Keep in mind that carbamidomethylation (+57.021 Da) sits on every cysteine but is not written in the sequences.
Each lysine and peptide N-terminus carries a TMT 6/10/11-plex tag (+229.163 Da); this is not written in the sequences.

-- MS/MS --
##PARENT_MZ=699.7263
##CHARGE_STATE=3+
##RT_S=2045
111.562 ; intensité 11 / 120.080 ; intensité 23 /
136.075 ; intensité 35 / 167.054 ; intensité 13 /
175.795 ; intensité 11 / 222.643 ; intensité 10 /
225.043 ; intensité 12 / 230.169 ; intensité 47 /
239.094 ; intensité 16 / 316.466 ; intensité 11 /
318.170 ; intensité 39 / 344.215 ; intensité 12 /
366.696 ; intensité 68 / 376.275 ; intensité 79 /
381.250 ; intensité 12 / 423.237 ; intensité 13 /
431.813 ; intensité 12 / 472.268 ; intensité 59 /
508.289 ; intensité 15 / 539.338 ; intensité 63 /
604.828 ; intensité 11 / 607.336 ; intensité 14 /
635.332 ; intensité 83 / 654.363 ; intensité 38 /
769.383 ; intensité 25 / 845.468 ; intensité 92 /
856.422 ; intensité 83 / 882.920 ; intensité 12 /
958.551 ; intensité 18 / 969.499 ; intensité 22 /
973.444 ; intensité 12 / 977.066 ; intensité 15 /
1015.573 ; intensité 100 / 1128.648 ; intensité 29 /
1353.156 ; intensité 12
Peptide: NQYPILGLLSDDYK (secure, 99%)
Calculated monoisotopic mass: 2096.1560 Da
Cleavages seen: 12 of 13
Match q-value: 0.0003
Stretches of unproven order: P4-I5
Peak assignments: 1015.573 b(7), 845.468 b(5), 856.422 y(5), 635.332 b(3), 376.275 y(1), 539.338 y(2), 472.268 b(2), 230.169 intact tag, 654.363 y(3), 136.075 imm. Y, 1128.648 b(8), 769.383 y(4), 969.499 y(6), 958.551 b(6), 607.336 a(3), 381.250 internal-PILG, 344.215 b(1)

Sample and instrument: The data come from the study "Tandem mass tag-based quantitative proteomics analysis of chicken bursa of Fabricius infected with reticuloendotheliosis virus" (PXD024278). Taxon: Gallus gallus. Conditions of this sample: strain: specific-pathogen-free chicken; material: bursa of Fabricius; fraction: 5. Proteins were digested with trypsin. The measurements used Q Exactive Plus as the mass spectrometer and HCD for fragmentation.